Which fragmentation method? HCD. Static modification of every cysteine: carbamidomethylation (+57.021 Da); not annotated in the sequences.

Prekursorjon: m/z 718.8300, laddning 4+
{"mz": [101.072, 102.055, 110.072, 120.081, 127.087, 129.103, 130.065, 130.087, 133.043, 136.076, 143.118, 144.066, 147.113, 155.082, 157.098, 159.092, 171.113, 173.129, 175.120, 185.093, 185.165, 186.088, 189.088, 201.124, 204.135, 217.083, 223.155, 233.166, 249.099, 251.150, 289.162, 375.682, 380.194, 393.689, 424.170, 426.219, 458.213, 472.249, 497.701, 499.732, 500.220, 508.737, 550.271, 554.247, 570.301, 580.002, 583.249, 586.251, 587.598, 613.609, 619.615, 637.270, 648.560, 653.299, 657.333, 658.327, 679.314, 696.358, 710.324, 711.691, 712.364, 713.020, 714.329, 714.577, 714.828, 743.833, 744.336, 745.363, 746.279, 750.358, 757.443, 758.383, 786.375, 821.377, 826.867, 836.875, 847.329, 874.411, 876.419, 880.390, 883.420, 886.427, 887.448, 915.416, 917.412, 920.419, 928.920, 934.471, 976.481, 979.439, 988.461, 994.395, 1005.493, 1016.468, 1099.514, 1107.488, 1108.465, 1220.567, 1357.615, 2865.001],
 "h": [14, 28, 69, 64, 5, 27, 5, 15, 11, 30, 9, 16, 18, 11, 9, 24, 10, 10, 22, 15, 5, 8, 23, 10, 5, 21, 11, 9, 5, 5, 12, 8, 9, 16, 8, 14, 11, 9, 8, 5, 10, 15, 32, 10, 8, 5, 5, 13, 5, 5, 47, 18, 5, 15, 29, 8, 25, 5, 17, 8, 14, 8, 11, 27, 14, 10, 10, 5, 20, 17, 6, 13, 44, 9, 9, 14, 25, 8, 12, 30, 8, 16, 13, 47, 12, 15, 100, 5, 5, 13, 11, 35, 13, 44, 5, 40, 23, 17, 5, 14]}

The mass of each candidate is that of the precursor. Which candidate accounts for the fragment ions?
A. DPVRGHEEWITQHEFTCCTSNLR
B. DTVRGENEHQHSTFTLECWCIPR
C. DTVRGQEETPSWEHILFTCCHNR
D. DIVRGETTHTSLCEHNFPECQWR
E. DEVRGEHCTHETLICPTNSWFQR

Option C: DTVRGQEETPSWEHILFTCCHNR.

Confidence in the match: 99%
Peaks accounted for:
imm. Q 101.072
imm. E 102.055
imm. H 110.072
imm. F 120.081
imm. C(cam) 133.043
int. PS-CO 157.098
imm. W 159.092
int. TV-CO 173.129
y1 175.120
int. PS 185.093
int. GQ 186.088
a2 189.088
int. TV 201.124
b2 217.083
int. HI-CO 223.155
int. HI 251.150
y2 289.162
int. EHI 380.194
b7++ 393.689
y6++ 424.170
y3 426.219
b8++ 458.213
b4 472.249
y7++ 497.701
b9-H2O++ 499.732
b9-NH3++ 500.220
b9++ 508.737
y8++ 554.247
y4 586.251
y14+++ 619.615
int. PSWEH 637.270
y15+++ 653.299
b6 657.333
y10++ 679.314
p-H2O++++ 714.329
p-NH3++++ 714.577
p-NH3++++ M+1 714.828
y11++ 743.833
y11++ M+1 744.336
y5 746.279
int. PSWEHI 750.358
a7 758.383
b7 786.375
b14++ 826.867
y12++ 836.875
y6 847.329
b15-H2O++ 874.411
y13++ 880.390
b15++ 883.420
b8 915.416
y14-NH3++ 920.419
y14++ 928.920
y15++ 979.439
y7 994.395
b9 1016.468
y8 1107.488
y17++ 1108.465
y9 1220.567
y10 1357.615